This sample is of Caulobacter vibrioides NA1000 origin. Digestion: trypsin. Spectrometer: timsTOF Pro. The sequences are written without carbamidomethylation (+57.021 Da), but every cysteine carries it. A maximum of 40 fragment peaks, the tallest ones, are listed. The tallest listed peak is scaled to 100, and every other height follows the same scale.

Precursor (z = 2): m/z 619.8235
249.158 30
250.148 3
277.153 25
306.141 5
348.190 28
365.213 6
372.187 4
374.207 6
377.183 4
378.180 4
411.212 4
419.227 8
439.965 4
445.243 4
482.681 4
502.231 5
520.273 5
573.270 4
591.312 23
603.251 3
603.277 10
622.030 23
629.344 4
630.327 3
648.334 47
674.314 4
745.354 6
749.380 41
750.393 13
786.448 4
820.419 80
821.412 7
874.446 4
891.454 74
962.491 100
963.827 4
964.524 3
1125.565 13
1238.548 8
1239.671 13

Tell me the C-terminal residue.
Residue: lysine (K).

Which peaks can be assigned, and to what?
y3 = 365.21, y7 = 749.38, y8 = 820.42, y9 = 891.45, y10 = 962.49, y11 = 1125.57, b2 = 277.15, b3 = 348.19, b4 = 419.23, b6 = 591.31, b7 = 648.33, b7-H2O = 630.33, a2 = 249.16, int(YAA) = 306.14, int(YAAA) = 377.18

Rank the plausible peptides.
#1 LYAAATGPEFAK - secure, 99%